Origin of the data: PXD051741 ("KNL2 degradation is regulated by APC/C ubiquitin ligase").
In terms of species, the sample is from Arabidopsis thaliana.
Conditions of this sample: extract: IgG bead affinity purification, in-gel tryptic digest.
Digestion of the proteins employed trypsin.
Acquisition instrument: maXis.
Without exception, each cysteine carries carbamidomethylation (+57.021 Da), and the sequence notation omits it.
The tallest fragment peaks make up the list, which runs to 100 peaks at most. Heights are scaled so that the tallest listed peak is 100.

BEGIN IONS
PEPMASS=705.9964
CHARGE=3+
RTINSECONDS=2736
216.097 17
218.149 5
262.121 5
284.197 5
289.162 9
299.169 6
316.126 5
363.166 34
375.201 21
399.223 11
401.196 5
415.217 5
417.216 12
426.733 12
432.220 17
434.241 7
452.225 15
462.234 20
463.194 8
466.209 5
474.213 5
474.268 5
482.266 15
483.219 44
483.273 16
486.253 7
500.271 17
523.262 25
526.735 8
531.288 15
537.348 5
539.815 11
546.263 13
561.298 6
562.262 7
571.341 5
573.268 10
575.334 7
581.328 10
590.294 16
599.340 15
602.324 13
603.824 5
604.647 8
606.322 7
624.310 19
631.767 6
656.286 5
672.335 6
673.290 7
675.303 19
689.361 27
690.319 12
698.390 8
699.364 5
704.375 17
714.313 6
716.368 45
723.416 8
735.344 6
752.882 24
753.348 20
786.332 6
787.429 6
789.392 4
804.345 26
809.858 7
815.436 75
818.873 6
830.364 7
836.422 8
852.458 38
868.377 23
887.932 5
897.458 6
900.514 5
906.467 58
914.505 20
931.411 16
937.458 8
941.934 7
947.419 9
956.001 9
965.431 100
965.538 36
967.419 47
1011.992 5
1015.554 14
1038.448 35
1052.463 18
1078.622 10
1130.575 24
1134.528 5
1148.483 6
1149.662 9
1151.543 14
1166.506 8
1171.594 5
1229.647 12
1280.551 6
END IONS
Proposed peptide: SQFVQVFNNSPDETAYNR
Chance of being right: 99%
Not ruled out: nothing close
Mods: none; Chemical formula: C92H134N26O32; Monoisotopic mass: 2114.9657 Da; Matched intensity: 37%; Backbone bonds with an ion: 15 of 17; Observed mass: 2114.967 Da; Residues the ladder does not order: S1-Q2, N17-R18
Interpreted peaks: y2 = 289.162, y3 = 452.225, y4 = 523.262, y5 = 624.310, y6 = 753.348, y7 = 868.377, y8 = 965.431, y8^2 = 483.219, y9 = 1052.463, y9^2 = 526.735, y10 = 1166.506, y11 = 1280.551, y12^2 = 714.313, b2 = 216.097, b3 = 363.166, b4 = 462.234, b5 = 590.294, b6 = 689.361, b7 = 836.422, b10 = 1151.543, y6-18 = 735.344, y8-18 = 947.419, y8-18^2 = 474.213, y11-18^2 = 631.767, y14-18^2 = 818.873, y16-18^2 = 941.934, b5-17 = 573.268, b6-17 = 672.335, b10-17 = 1134.528, a4 = 434.241, internal-NNS = 316.126, internal-QFV = 375.201, internal-FNNS = 463.194, internal-FVQV = 474.268